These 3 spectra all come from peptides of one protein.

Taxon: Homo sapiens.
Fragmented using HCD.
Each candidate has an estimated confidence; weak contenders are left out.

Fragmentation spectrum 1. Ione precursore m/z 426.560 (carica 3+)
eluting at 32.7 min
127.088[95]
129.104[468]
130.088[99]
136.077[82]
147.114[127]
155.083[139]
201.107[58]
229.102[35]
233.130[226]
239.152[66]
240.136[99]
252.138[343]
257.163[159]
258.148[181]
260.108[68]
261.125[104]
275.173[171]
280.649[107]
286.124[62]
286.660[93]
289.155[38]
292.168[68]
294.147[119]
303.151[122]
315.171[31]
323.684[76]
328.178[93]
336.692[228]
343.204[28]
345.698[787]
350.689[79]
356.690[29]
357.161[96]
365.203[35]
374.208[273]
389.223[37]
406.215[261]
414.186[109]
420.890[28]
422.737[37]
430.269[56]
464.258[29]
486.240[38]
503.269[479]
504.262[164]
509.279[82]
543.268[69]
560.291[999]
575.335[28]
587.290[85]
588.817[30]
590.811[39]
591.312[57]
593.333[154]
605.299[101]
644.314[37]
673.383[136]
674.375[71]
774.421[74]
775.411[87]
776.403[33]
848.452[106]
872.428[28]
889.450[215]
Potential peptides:
  PYKDTLGPMQK: 0.99
Assigned peaks:
- internal GP-CO, 127.088
- y1-H2O+, 129.104
- y1-NH3+, 130.088
- imm. Y, 136.077
- y1+, 147.114
- internal GP, 155.083
- internal PM-CO, 201.107
- internal PM, 229.102
- a2+, 233.130
- y4++, 252.138
- y2-H2O+, 257.163
- y2-NH3+, 258.148
- internal MQ, 260.108
- b2+, 261.125
- y2+, 275.173
- y5++, 280.649
- internal GPM, 286.124
- internal YK, 292.168
- b5-H2O++, 294.147
- b5++, 303.151
- b6-H2O++, 350.689
- internal PMQ, 357.161
- b3+, 389.223
- y3+, 406.215
- internal GPMQ, 414.186
- parent-NH3+++, 420.890
- b4-H2O+, 486.240
- y4+, 503.269
- y9++, 509.279
- y5-NH3+, 543.268
- y5+, 560.291
- b5-H2O+, 587.290
- y10++, 590.811
- b5+, 605.299
- y6+, 673.383
- y7+, 774.421
- b7+, 775.411
- y8-NH3+, 872.428
- y8+, 889.450

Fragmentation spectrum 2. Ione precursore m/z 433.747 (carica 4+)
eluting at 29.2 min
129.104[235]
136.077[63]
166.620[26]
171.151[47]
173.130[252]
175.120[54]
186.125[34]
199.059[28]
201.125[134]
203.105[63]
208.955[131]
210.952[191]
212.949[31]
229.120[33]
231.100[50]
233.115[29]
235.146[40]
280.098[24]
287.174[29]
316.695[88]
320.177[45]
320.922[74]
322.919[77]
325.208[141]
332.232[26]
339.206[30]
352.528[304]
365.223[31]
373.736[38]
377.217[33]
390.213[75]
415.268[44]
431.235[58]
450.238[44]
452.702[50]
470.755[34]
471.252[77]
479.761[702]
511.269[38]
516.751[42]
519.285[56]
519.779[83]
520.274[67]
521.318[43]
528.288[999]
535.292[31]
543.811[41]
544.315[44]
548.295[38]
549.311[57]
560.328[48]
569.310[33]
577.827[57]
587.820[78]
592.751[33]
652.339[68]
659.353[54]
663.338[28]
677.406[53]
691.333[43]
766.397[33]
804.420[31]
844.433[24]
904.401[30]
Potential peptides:
  KTGKYVPPSLRDGASR: 0.99
Assigned peaks:
- imm. Y, 136.077
- internal SL-CO, 173.130
- y1+, 175.120
- internal GK, 186.125
- internal SL, 201.125
- b3+, 287.174
- y9+++, 320.177
- b6++, 339.206
- y10+++, 352.528
- y4+, 390.213
- b4+, 415.268
- y8++, 431.235
- internal TGKY, 450.238
- y9-H2O++, 470.755
- y9-NH3++, 471.252
- y9++, 479.761
- y10-H2O++, 519.285
- y10-NH3++, 519.779
- y10++, 528.288
- y15+++, 535.292
- b5-H2O+, 560.328
- y11-NH3++, 569.310
- y11++, 577.827
- y12++, 659.353
- b6+, 677.406
- y8-NH3+, 844.433

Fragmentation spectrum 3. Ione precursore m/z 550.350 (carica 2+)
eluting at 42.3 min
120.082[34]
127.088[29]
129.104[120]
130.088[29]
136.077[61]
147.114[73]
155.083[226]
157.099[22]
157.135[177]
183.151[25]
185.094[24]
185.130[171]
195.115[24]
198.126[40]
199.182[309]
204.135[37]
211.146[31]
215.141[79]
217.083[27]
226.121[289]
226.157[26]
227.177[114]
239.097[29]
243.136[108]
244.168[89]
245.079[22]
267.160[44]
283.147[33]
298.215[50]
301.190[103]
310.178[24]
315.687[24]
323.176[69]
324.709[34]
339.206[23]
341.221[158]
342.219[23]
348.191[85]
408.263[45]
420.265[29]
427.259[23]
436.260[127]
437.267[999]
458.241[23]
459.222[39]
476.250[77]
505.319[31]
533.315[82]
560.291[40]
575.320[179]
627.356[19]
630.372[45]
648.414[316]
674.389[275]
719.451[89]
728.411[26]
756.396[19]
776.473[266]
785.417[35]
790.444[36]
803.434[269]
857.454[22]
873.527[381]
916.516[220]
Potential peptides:
  LLPGAPLPPPK: 0.99
Assigned peaks:
- internal PG-CO, 127.088
- y1-H2O+, 129.104
- y1-NH3+, 130.088
- y1+, 147.114
- internal PG, 155.083
- internal LP-CO, 183.151
- internal PP, 195.115
- a2+, 199.182
- internal LP, 211.146
- internal PGA, 226.121
- y2-H2O+, 226.157
- b2+, 227.177
- y2+, 244.168
- internal PGAP, 323.176
- y6++, 324.709
- internal LPGA, 339.206
- y3+, 341.221
- y4-H2O+, 420.265
- internal PGAPL, 436.260
- y9++, 437.267
- internal PGAPLP, 533.315
- y6+, 648.414
- y7+, 719.451
- y8+, 776.473
- y9+, 873.527

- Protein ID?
  Eukaryotic translation initiation factor 3 subunit G (EIF3G, O75821).

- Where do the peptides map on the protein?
  LLPGAPLPPPK (47-57), PYKDTLGPMQK (170-180), KTGKYVPPSLRDGASR (209-224).

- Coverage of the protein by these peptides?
  Covered: 38 of 320 residues = 12%.